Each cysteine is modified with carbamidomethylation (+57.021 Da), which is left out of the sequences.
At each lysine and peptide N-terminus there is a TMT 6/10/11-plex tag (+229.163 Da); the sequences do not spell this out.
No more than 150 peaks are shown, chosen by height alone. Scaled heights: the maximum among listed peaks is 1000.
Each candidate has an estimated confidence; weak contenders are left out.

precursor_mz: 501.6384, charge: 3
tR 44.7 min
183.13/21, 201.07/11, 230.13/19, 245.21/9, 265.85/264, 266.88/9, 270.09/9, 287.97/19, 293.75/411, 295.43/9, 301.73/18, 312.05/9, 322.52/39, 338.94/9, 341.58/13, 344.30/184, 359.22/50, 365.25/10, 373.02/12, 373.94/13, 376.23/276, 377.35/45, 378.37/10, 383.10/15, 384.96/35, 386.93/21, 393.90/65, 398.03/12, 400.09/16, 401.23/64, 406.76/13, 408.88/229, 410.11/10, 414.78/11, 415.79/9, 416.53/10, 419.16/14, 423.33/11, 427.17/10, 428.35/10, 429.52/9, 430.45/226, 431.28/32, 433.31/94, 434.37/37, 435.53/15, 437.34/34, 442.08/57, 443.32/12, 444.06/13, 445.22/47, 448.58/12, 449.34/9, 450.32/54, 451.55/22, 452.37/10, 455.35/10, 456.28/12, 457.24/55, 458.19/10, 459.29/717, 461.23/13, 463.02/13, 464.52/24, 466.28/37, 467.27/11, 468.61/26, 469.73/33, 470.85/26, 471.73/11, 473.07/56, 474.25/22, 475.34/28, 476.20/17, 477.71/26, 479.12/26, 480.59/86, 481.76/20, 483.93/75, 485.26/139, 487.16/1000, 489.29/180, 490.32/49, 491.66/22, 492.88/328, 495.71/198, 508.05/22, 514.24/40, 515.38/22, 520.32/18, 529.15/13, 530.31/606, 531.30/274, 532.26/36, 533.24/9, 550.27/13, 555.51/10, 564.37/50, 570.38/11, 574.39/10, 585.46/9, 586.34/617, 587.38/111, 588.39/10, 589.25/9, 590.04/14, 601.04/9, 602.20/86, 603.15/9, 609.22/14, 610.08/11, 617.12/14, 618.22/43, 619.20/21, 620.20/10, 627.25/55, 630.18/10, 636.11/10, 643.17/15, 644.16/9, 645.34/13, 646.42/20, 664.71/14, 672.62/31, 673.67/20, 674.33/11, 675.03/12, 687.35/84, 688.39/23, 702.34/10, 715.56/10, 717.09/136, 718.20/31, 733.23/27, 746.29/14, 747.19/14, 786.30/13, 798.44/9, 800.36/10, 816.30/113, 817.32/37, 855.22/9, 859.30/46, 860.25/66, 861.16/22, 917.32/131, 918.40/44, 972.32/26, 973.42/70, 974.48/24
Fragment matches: 293.75 is y3++, 344.30 is y4++, 376.23 is y1+, 377.35 is y1+ 13C, 408.88 is b5++, 459.29 is b6++, 489.29 is y2+, 490.32 is y2+ 13C, 492.88 is y7++, 495.71 is prec-H2O+++, 586.34 is y3+, 587.38 is y3+ 13C, 618.22 is b3+, 619.20 is b3+ 13C, 687.35 is y4+, 688.39 is y4+ 13C, 816.30 is b5+, 817.32 is b5+ 13C, 917.32 is b6+, 918.40 is b6+ 13C
Peptide call: CEVVVTPLK (confident, 99%)
Modifications: only the fixed ones
Chemical formula: C62[13C]8H121N13[15N]2O18S
Calculated mass: 1501.8944 Da
Mass error: -0.7 ppm
Cleavages seen: 6 of 8
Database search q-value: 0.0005
Protein match: Natural cytotoxicity triggering receptor 3 ligand 1 (NCR3LG1, Q68D85)
Position in protein: 122-130
Measured neutral mass: 1501.893 Da
Stretches of unproven order: C1-E2

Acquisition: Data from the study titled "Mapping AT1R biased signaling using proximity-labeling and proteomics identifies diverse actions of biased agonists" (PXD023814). Sample organism: Homo sapiens. Recorded for this sample: material: cells (streptavidin-enriched proximity-labeled proteins); genotype: doxycycline-inducible AT1R-APEX overexpression; extract: biotin-streptavidin enrichment; method: TMT multiplexed labeling, Orbitrap. Proteolysis: trypsin. Which fragmentation method? CID. Fragments were measured at unit resolution, so match them within 0.5 m/z.